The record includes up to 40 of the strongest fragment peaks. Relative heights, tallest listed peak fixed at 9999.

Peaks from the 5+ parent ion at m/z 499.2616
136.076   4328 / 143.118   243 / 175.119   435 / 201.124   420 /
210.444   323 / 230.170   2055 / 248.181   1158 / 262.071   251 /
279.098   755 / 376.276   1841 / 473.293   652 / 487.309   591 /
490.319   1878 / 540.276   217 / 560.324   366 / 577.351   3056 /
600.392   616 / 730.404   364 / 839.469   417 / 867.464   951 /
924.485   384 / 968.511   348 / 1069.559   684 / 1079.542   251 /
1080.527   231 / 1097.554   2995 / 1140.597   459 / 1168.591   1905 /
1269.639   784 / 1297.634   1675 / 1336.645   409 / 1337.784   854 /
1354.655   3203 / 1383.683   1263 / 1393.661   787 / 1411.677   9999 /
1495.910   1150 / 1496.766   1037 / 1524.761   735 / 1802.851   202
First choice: [TMT6plex]-GTRGEHTEAEGGIYDISNK[TMT6plex]
Confidence in the match: very high, 99%
Modifications: a TMT 6/10/11-plex tag on the N-terminus and a TMT 6/10/11-plex tag on K19; Formula: C100[13C]8H172N28[15N]2O37; Calculated mass: 2491.2709 Da; Share of listed intensity explained: 88%; Bonds covered: 13 of 18; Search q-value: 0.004; Measured neutral mass: 2491.272 Da; Order taken from the database: G1-E5, Y14-D15
Peak labels:
136.076   4328 = Imm-Y / 143.118   243 = ? / 175.119   435 = ? / 201.124   420 = internal IS /
210.444   323 = ? / 230.170   2055 = intact tag / 248.181   1158 = ? / 262.071   251 = ? /
279.098   755 = internal YD / 376.276   1841 = y(1) / 473.293   652 = y(2)-NH3 / 487.309   591 = ? /
490.319   1878 = y(2) / 540.276   217 = b(8)-H2O^2 / 560.324   366 = y(3)-NH3 / 577.351   3056 = y(3) /
600.392   616 = ? / 730.404   364 = b(5) / 839.469   417 = a(6) / 867.464   951 = b(6) /
924.485   384 = ? / 968.511   348 = b(7) / 1069.559   684 = a(8) / 1079.542   251 = b(8)-H2O /
1080.527   231 = b(8)-NH3 / 1097.554   2995 = b(8) / 1140.597   459 = a(9) / 1168.591   1905 = b(9) /
1269.639   784 = a(10) / 1297.634   1675 = b(10) / 1336.645   409 = b(11)-H2O / 1337.784   854 = ? /
1354.655   3203 = b(11) / 1383.683   1263 = a(12) / 1393.661   787 = b(12)-H2O / 1411.677   9999 = b(12) /
1495.910   1150 = ? / 1496.766   1037 = a(13) / 1524.761   735 = b(13) / 1802.851   202 = b(15)

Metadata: Experimental condition: organism: Eulimnogammarus cyaneus; material: whole body; mixed conditions: heat shock (24.6 °C, 24 h), control 6 °C before and after exposition, pooled reference. Proteins were cut into peptides with trypsin. The instrument used was Q Exactive. These are deconvoluted peaks, so an ion of higher charge, the precursor included, can appear at its 1+ m/z.